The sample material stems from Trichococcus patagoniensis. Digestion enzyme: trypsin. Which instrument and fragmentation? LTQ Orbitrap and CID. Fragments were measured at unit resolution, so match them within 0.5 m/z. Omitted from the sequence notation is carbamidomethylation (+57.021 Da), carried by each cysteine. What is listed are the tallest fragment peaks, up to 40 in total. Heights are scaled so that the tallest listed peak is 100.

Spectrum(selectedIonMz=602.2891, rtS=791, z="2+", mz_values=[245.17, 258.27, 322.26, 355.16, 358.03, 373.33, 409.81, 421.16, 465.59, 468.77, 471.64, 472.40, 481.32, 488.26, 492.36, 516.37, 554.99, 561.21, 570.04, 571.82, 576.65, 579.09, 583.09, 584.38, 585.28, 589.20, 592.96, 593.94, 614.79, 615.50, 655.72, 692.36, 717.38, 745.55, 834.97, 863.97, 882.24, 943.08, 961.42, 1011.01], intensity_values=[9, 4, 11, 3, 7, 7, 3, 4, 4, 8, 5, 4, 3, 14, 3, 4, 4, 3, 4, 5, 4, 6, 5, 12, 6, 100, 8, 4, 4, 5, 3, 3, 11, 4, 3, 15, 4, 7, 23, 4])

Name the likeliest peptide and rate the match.
EIDEQPAVM(+15.99)R (0.99)

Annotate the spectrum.
589.20 [y5], 961.42 [y8], 717.38 [y6], 322.26 [y2], 358.03 [b3], 882.24 [b8], 421.16 [y3], 481.32 [y8²⁺], 492.36 [y4]

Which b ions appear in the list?
b3 and b8.